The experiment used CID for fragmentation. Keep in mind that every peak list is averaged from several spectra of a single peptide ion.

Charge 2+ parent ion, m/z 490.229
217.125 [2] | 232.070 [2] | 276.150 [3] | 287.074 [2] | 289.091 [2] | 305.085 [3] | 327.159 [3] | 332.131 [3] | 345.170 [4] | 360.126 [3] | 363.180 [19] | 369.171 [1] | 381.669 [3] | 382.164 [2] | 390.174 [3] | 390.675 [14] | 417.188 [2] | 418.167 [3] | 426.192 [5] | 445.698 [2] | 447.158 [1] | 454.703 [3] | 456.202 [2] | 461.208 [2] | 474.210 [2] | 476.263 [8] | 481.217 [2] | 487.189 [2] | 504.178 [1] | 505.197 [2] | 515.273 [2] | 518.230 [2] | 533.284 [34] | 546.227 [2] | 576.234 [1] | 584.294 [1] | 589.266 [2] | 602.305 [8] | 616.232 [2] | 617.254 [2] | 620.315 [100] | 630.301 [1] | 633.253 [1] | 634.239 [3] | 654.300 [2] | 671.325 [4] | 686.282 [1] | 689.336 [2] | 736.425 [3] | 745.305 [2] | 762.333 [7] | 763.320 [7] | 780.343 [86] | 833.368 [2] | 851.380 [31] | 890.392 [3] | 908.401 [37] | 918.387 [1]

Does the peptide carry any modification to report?
Yes, record carbamidomethylation on C4.

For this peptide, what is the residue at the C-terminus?
Lysine, K.

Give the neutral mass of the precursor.
From (m/z − 1.00728) × 2 we get 978.443 Da.

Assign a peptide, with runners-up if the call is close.
AGAC(cam)SGLSEK
Conf.: 99%

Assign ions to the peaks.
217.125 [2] [none] | 232.070 [2] [int AC(cam)] | 276.150 [3] [y2] | 287.074 [2] [int C(cam)SG-H2O] | 289.091 [2] [int GAC(cam)] | 305.085 [3] [int C(cam)SG] | 327.159 [3] [none] | 332.131 [3] [a4] | 345.170 [4] [y3-H2O] | 360.126 [3] [b4] | 363.180 [19] [y3] | 369.171 [1] [none] | 381.669 [3] [y7-H2O++] | 382.164 [2] [y7-NH3++] | 390.174 [3] [none] | 390.675 [14] [y7++] | 417.188 [2] [y8-H2O++] | 418.167 [3] [int C(cam)SGL] | 426.192 [5] [y8++] | 445.698 [2] [y9-H2O++] | 447.158 [1] [b5] | 454.703 [3] [y9++] | 456.202 [2] [none] | 461.208 [2] [none] | 474.210 [2] [none] | 476.263 [8] [y4] | 481.217 [2] [precursor-H2O++] | 487.189 [2] [none] | 504.178 [1] [b6] | 505.197 [2] [none] | 515.273 [2] [y5-H2O] | 518.230 [2] [none] | 533.284 [34] [y5] | 546.227 [2] [none] | 576.234 [1] [none] | 584.294 [1] [none] | 589.266 [2] [a7] | 602.305 [8] [y6-H2O] | 616.232 [2] [none] | 617.254 [2] [b7] | 620.315 [100] [y6] | 630.301 [1] [none] | 633.253 [1] [none] | 634.239 [3] [none] | 654.300 [2] [none] | 671.325 [4] [none] | 686.282 [1] [b8-H2O] | 689.336 [2] [none] | 736.425 [3] [none] | 745.305 [2] [none] | 762.333 [7] [y7-H2O] | 763.320 [7] [y7-NH3] | 780.343 [86] [y7] | 833.368 [2] [y8-H2O] | 851.380 [31] [y8] | 890.392 [3] [y9-H2O] | 908.401 [37] [y9] | 918.387 [1] [none]

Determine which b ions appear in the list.
b4, b5, b6 and b7.

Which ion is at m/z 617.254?
m/z 617.254 is assigned as b7, that is, the first 7 residues (AGACSGL), charge 1+.

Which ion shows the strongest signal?
You are looking at y6 at m/z 620.315, which corresponds to the last 6 residues (SGLSEK), charge 1+.

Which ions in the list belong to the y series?
y2, y3, y4, y5, y6, y7, y8 and y9.